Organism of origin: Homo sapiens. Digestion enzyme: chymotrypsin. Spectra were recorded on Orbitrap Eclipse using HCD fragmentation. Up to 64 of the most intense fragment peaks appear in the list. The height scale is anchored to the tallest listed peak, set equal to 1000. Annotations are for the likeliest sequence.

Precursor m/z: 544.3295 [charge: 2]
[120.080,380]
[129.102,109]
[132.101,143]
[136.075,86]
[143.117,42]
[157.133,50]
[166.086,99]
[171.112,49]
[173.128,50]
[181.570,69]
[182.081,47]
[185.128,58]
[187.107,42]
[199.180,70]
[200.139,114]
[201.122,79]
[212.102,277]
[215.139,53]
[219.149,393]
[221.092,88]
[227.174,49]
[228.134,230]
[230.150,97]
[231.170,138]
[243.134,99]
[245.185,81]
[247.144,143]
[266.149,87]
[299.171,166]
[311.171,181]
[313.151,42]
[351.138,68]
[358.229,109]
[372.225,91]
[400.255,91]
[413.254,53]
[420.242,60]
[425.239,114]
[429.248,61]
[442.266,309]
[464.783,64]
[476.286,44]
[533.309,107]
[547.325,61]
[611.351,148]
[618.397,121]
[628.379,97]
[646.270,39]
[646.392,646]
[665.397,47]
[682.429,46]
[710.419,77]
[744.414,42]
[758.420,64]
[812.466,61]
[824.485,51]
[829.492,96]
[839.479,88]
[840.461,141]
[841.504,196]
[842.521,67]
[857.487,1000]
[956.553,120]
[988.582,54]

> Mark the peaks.
m/z 132.101: y1
m/z 231.170: y2
m/z 442.266: y4
m/z 988.582: y9
m/z 247.144: b2
m/z 476.286: b4
m/z 533.309: b5
m/z 646.392: b6
m/z 372.225: b7²⁺
m/z 857.487: b8
m/z 429.248: b8²⁺
m/z 956.553: b9
m/z 425.239: y4-NH3
m/z 824.485: y8-NH3
m/z 628.379: b6-H2O
m/z 839.479: b8-H2O
m/z 840.461: b8-NH3
m/z 420.242: b8-H2O²⁺
m/z 219.149: a2
m/z 618.397: a6
m/z 829.492: a8
m/z 143.117: internal-GI-CO
m/z 171.112: internal-GI
m/z 212.102: internal-PN
m/z 230.150: internal-TK
m/z 311.171: internal-PNV
m/z 400.255: internal-TKGI
m/z 120.080: immonium F

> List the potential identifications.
{"VFTKGIPNVL": "99%"}

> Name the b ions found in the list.
b2, b4, b5, b6, b7, b8 and b9.

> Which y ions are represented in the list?
y1, y2, y4 and y9.

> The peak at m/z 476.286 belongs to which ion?
m/z 476.286 is labelled b4, which refers to the first 4 residues (VFTK), charge 1+.

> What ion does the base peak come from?
For m/z 857.487, the assignment is b8: the first 8 residues (VFTKGIPN), charge 1+.